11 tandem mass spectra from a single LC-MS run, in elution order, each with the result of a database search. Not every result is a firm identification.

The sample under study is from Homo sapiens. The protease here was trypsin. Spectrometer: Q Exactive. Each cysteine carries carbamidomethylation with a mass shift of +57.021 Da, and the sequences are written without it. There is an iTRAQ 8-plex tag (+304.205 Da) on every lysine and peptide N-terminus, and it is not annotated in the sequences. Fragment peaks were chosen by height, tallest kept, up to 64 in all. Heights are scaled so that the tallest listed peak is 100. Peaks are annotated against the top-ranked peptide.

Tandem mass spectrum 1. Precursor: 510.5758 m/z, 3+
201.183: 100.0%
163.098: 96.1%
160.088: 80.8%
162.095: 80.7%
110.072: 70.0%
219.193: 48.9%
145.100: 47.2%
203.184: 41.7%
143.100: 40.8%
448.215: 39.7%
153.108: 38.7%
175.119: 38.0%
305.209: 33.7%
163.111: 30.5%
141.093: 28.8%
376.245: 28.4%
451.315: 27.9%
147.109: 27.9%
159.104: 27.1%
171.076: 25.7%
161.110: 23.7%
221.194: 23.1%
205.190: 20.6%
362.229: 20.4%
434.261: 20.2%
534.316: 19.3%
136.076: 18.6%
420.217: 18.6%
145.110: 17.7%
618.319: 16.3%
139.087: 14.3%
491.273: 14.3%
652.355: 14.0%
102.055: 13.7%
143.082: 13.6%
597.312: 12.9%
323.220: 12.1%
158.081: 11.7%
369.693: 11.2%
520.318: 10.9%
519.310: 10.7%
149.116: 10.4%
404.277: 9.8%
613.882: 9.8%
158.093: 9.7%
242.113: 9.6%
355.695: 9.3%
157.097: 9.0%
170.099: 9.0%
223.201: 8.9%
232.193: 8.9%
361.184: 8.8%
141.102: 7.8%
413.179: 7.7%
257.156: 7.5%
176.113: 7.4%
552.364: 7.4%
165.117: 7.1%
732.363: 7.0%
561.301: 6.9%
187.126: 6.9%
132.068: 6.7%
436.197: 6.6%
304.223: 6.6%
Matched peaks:
- 175.119: y1+ +R
- 436.197: y3+ +TC
- 434.261: b1+ +E
- 597.312: b2+ +Y
- 158.093: y1-NH3+
- 102.055: imm. E
- 110.072: imm. H
- 136.076: imm. Y
First choice: EYVTCHTCR
Confidence: low

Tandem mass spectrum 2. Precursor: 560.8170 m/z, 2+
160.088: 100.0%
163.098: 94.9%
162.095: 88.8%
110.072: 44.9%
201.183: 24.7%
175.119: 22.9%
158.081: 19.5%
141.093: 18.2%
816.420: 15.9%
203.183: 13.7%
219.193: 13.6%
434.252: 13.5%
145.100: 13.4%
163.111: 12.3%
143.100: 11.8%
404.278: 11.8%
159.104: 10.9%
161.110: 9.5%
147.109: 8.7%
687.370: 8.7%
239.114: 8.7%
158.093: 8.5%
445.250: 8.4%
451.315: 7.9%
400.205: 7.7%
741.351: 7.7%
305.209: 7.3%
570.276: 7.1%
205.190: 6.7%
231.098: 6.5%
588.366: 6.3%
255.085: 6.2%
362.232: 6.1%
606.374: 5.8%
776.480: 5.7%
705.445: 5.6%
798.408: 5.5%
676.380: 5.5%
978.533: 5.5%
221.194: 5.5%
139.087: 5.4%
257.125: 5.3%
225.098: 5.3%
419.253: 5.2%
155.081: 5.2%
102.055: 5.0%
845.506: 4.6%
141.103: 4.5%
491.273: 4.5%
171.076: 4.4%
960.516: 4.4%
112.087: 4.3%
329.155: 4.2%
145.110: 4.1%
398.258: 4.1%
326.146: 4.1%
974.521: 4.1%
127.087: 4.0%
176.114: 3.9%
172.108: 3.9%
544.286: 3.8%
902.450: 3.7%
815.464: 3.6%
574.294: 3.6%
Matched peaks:
- 175.119: y1+ +R
- 445.250: y5+
- 574.294: y6+ +E
- 687.370: y7+ +I
- 434.252: b1+ +E
- 676.380: b3+ +IE
- 158.093: y1-NH3+
- 329.155: y4-NH3+
- 102.055: imm. E
- 112.087: imm. R-NH3
- 305.209: intact tag
First choice: EIEVGGGR
Confidence: high
Bonds covered: 4 of 7

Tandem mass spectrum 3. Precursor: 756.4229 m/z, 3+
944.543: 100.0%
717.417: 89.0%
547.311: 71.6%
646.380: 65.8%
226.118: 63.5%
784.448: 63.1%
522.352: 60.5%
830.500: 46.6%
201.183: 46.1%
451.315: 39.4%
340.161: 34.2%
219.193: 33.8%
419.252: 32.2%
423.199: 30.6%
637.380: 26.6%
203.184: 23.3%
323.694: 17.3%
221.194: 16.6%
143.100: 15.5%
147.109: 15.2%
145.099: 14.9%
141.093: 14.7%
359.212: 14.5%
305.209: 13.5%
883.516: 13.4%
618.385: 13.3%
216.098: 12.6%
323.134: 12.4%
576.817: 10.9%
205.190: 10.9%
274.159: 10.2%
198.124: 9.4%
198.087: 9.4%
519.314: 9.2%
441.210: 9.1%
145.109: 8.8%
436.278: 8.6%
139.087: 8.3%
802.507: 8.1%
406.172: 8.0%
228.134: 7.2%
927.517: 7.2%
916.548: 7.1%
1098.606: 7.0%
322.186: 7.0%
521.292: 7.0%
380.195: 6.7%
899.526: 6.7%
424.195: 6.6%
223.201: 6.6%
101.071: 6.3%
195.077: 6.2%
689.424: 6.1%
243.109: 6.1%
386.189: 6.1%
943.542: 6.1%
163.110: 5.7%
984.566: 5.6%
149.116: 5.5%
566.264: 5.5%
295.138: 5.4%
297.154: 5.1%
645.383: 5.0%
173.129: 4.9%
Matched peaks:
- 451.315: y1+ +K
- 522.352: y2+ +A
- 637.380: y3+ +D
- 784.448: y4+ +F
- 883.516: y5+ +V
- 984.566: y6+ +T
- 1098.606: y7+ +N
- 419.252: b1+ +N
- 547.311: b2+ +Q
- 646.380: b3+ +V
- 717.417: b4+ +A
- 830.500: b5+ +L
- 944.543: b6+ +N
- 927.517: b6-NH3+
- 519.314: a2+
- 618.385: a3+
- 689.424: a4+
- 802.507: a5+
- 916.548: a6+
- 198.087: NT-H2O internal
- 198.124: PQ-CO internal
- 216.098: NT internal
- 226.118: PQ internal
- 228.134: QV internal
- 243.109: QN internal
- 340.161: NPQ internal
- 441.210: PQNT internal
- 101.071: imm. Q
- 305.209: intact tag
First choice: NQVALNPQNTVFDAK
Confidence: very high
Bonds covered: 13 of 14

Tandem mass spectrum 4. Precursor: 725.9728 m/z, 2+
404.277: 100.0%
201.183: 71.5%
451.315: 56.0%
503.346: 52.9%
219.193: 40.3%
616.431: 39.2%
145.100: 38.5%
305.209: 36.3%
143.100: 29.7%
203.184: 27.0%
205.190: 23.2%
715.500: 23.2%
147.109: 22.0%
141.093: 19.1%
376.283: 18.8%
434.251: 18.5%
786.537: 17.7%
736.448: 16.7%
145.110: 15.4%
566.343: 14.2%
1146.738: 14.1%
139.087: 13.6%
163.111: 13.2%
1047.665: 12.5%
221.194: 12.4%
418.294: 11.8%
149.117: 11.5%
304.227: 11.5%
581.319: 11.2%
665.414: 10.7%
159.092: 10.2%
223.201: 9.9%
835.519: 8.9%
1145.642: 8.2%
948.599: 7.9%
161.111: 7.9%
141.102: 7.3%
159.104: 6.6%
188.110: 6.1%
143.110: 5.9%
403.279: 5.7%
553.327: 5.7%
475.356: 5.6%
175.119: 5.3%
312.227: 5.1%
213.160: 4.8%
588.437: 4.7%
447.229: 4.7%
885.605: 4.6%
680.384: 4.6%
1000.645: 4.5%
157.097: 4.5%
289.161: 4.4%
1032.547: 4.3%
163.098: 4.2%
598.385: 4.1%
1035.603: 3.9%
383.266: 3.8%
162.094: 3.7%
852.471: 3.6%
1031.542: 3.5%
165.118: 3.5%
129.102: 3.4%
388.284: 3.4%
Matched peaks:
- 451.315: y1+ +K
- 566.343: y2+ +D
- 665.414: y3+ +V
- 736.448: y4+ +A
- 835.519: y5+ +V
- 948.599: y6+ +L
- 1047.665: y7+ +V
- 404.277: b1+ +V
- 503.346: b2+ +V
- 616.431: b3+ +L
- 715.500: b4+ +V
- 786.537: b5+ +A
- 885.605: b6+ +V
- 1000.645: b7+ +D
- 376.283: a1+
- 475.356: a2+
- 588.437: a3+
- 213.160: VL internal
- 312.227: VLV internal
- 383.266: VLVA internal
First choice: VVLVAVDK
Confidence: very high
Bonds covered: 7 of 7

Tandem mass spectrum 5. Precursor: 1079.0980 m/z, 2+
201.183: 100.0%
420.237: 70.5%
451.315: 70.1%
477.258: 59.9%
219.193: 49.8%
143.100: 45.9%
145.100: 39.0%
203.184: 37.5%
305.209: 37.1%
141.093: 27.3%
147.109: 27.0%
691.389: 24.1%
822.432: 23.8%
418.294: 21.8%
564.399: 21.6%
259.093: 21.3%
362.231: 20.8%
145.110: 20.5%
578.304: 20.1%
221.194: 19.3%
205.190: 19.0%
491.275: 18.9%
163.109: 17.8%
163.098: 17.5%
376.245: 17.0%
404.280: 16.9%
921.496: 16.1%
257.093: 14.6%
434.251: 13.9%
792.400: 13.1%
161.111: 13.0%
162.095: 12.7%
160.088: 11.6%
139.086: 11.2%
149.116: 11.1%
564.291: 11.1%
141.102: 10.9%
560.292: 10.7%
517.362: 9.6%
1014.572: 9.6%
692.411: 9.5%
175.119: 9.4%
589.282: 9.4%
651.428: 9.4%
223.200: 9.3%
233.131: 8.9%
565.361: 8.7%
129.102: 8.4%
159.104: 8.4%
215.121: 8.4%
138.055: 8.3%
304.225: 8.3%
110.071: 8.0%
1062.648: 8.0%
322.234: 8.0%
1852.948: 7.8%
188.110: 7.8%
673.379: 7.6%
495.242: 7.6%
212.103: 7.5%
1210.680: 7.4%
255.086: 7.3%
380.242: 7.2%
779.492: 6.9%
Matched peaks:
- 451.315: y1+ +K
- 564.399: y2+ +L
- 420.237: b1+ +D
- 491.275: b2+ +A
- 578.304: b3+ +S
- 691.389: b4+ +L
- 822.432: b5+ +M
- 921.496: b6+ +V
- 560.292: b3-H2O+
- 673.379: b4-H2O+
- 305.209: intact tag
First choice: DASLMVTNDGATILK
Confidence: very high
Bonds covered: 8 of 14

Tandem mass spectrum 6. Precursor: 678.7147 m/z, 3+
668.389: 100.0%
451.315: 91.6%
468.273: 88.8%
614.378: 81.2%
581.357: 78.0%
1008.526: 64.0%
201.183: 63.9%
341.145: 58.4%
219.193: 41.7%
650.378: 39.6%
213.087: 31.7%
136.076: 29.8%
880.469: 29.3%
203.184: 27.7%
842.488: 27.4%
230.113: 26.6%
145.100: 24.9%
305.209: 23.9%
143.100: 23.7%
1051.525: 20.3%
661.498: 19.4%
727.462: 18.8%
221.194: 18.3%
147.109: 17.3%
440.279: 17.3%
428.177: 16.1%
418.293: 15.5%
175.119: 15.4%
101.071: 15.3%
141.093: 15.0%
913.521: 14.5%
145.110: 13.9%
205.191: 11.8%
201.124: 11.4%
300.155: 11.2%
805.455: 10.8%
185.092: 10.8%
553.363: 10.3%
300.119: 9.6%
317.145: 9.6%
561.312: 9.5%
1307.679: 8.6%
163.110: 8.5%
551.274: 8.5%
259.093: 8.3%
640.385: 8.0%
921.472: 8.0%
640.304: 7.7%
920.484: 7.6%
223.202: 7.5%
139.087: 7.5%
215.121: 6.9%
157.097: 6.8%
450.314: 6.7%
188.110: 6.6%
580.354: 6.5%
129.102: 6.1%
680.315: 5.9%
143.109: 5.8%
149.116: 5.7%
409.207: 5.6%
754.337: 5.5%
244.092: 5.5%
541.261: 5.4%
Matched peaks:
- 451.315: y1+ +K
- 614.378: y2+ +Y
- 727.462: y3+ +L
- 842.488: y4+ +D
- 913.521: y5+ +A
- 468.273: b1+ +Y
- 581.357: b2+ +I
- 668.389: b3+ +S
- 880.469: b5+ +PD
- 1008.526: b6+ +Q
- 1307.679: b9+ +LAD
- 650.378: b3-H2O+
- 440.279: a1+
- 553.363: a2+
- 157.097: SP-CO internal
- 185.092: SP internal
- 201.124: IS internal
- 213.087: PD internal
- 244.092: DQ internal
- 300.119: SPD internal
- 300.155: LAD internal
- 341.145: PDQ internal
- 428.177: SPDQ internal
- 101.071: imm. Q
- 136.076: imm. Y
- 305.209: intact tag
First choice: YISPDQLADLYK
Confidence: very high
Bonds covered: 10 of 11

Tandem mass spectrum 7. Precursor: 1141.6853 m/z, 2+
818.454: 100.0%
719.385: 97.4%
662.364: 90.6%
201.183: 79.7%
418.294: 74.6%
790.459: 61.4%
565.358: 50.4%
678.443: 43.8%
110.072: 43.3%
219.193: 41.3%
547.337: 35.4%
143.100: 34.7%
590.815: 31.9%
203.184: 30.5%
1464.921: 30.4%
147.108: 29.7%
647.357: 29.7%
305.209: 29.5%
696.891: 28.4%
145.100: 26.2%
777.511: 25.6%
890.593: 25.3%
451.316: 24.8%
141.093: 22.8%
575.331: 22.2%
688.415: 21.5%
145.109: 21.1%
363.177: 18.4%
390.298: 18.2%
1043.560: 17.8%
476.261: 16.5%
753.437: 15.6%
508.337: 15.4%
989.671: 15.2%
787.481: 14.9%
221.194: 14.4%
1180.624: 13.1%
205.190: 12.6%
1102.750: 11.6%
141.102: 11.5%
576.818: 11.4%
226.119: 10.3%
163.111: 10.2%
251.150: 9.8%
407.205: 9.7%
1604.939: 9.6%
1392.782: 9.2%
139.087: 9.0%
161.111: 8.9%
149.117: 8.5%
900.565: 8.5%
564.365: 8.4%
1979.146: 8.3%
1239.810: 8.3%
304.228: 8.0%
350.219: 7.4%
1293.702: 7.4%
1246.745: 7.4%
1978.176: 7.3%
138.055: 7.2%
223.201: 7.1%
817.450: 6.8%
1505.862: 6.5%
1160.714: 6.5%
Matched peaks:
- 451.316: y1+ +K
- 508.337: y2+ +G
- 565.358: y3+ +G
- 678.443: y4+ +L
- 777.511: y5+ +V
- 890.593: y6+ +L
- 989.671: y7+ +V
- 1102.750: y8+ +L
- 1239.810: y9+ +H
- 1464.921: y11+ +PQ
- 418.294: b1+ +I
- 547.337: b2+ +E
- 662.364: b3+ +D
- 719.385: b4+ +G
- 818.454: b5+ +V
- 1043.560: b7+ +PQ
- 1180.624: b8+ +H
- 590.815: b8++
- 1293.702: b9+ +L
- 647.357: b9++
- 1392.782: b10+ +V
- 696.891: b10++
- 1505.862: b11+ +L
- 753.437: b11++
- 1604.939: b12+ +V
- 390.298: a1+
- 790.459: a5+
- 226.119: PQ internal
- 251.150: HL internal
- 350.219: HLV internal
- 363.177: PQH internal
- 476.261: PQHL internal
- 575.331: PQHLV internal
- 688.415: PQHLVL internal
- 110.072: imm. H
- 305.209: intact tag
First choice: IEDGVPQHLVLVLGGK
Confidence: very high
Bonds covered: 14 of 15

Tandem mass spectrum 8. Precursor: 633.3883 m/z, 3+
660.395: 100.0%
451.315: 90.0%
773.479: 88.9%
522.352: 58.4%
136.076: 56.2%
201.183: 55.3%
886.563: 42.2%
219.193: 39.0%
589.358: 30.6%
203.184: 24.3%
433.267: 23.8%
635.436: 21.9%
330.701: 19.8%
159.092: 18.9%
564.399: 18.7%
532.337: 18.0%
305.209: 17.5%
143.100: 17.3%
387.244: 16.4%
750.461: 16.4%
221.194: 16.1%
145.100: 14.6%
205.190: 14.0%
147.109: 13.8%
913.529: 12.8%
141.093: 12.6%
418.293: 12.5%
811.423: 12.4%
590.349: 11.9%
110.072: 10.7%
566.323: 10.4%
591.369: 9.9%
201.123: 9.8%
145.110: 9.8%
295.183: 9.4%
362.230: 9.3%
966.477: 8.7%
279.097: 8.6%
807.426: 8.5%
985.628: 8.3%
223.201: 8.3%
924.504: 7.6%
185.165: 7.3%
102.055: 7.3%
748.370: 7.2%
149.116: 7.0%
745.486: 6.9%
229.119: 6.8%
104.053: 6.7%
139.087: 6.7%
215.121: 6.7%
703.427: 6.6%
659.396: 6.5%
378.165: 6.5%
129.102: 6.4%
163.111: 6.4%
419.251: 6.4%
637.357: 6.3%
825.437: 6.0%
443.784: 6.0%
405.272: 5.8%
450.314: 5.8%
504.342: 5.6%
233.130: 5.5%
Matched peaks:
- 451.315: y1+ +K
- 522.352: y2+ +A
- 635.436: y3+ +I
- 750.461: y4+ +D
- 913.529: y5+ +Y
- 362.230: b1+ +G
- 433.267: b2+ +A
- 532.337: b3+ +V
- 589.358: b4+ +G
- 660.395: b5+ +A
- 773.479: b6+ +L
- 886.563: b7+ +L
- 985.628: b8+ +V
- 405.272: a2+
- 504.342: a3+
- 745.486: a6+
- 201.123: DI-CO internal
- 229.119: DI internal
- 279.097: YD internal
- 378.165: VYD internal
- 136.076: imm. Y
- 305.209: intact tag
First choice: GAVGALLVYDIAK
Confidence: very high
Bonds covered: 12 of 12

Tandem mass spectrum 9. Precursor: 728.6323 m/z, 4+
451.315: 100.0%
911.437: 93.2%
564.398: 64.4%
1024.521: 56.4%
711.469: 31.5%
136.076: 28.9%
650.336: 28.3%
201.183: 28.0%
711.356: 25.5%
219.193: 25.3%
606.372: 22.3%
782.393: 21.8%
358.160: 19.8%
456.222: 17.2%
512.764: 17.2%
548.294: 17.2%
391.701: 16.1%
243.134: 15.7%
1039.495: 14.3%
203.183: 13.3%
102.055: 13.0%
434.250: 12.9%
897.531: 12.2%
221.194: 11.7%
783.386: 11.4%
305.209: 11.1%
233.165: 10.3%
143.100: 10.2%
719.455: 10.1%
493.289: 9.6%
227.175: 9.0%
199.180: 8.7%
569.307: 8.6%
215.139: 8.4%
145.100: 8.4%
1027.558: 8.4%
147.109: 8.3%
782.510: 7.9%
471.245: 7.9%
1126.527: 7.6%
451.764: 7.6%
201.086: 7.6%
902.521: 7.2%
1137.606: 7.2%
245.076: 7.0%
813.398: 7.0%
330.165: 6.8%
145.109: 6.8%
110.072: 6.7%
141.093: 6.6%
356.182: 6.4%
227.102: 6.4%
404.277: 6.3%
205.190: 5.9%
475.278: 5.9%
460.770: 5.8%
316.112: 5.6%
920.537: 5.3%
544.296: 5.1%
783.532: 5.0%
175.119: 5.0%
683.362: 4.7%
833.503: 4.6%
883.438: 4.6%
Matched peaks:
- 175.119: y1+ +R
- 650.336: y6+
- 813.398: y7+ +Y
- 1039.495: y9+ +PE
- 1126.527: y10+ +S
- 493.289: b2+ +ST
- 606.372: b3+ +L
- 719.455: b4+ +I
- 833.503: b5+ +N
- 920.537: b6+ +S
- 475.278: b2-H2O+
- 902.521: b6-H2O+
- 102.055: imm. E
- 110.072: imm. H
- 136.076: imm. Y
First choice: STLINSLFLTDLYSPEYPGPSHR
Confidence: high
Bonds covered: 10 of 22

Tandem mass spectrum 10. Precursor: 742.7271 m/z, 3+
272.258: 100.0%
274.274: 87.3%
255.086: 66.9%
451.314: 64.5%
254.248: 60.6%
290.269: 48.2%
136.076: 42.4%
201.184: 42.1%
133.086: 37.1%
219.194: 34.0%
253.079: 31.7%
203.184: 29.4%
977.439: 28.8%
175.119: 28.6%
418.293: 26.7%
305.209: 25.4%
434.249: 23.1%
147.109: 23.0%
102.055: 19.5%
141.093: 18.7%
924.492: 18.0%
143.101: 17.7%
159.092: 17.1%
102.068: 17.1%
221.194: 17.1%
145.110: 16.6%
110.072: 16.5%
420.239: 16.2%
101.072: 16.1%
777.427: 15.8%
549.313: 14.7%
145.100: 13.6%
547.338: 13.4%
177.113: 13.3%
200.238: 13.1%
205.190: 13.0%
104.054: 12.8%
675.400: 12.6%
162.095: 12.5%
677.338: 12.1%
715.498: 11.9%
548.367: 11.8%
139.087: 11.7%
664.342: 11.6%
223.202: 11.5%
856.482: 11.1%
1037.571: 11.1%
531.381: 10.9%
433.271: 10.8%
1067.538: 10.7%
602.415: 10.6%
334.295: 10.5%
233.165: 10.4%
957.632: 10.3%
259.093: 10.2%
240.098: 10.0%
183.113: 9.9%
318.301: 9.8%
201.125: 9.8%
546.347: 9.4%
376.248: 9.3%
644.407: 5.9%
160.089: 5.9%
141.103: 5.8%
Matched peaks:
- 175.119: y1+ +R
- 549.313: y4+ +NIF
- 664.342: y5+ +D
- 777.427: y6+ +I
- 924.492: y7+ +F
- 1037.571: y8+ +L
- 420.239: b1+ +D
- 677.338: b3+ +QE
- 977.439: b6+ +GQD
- 101.072: imm. Q
- 102.055: imm. E
First choice: DQEGQDVLLFIDNIFR
Confidence: high
Bonds covered: 9 of 15

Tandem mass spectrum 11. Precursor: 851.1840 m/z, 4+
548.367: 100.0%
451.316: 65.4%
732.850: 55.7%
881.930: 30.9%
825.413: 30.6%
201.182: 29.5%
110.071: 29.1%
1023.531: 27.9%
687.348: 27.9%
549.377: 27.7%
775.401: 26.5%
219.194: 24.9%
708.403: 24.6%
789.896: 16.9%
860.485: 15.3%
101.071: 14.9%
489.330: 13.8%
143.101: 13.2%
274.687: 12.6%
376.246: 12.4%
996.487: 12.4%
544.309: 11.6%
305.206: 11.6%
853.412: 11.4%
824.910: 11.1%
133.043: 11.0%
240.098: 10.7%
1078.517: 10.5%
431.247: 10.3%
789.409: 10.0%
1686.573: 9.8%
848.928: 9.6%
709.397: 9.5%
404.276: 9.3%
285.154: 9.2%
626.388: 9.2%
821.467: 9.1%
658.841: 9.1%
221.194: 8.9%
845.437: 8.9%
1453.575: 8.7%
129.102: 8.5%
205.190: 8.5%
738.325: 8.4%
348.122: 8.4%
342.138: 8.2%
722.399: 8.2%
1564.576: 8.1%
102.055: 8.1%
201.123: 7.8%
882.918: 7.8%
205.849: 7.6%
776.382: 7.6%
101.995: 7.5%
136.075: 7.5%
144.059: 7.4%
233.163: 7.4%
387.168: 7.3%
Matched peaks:
- 451.316: y1+ +K
- 548.367: y2+ +P
- 274.687: y2++
- 1023.531: y6+
- 376.246: b1+ +A
- 489.330: b2+ +I
- 626.388: b3+ +H
- 860.485: b5+ +YA
- 544.309: b7++ +LN
- 732.850: b10++ +CCG
- 824.910: b12++ +LA
- 853.412: b13++ +G
- 881.930: b14++ +G
- 201.123: IS internal
- 285.154: AGGV internal
- 101.071: imm. Q
- 102.055: imm. E
- 110.071: imm. H
- 133.043: imm. C(cam)
- 136.075: imm. Y
First choice: AIHYALNCCGLAGGVEQFISDICPK
Confidence: very high
Bonds covered: 12 of 24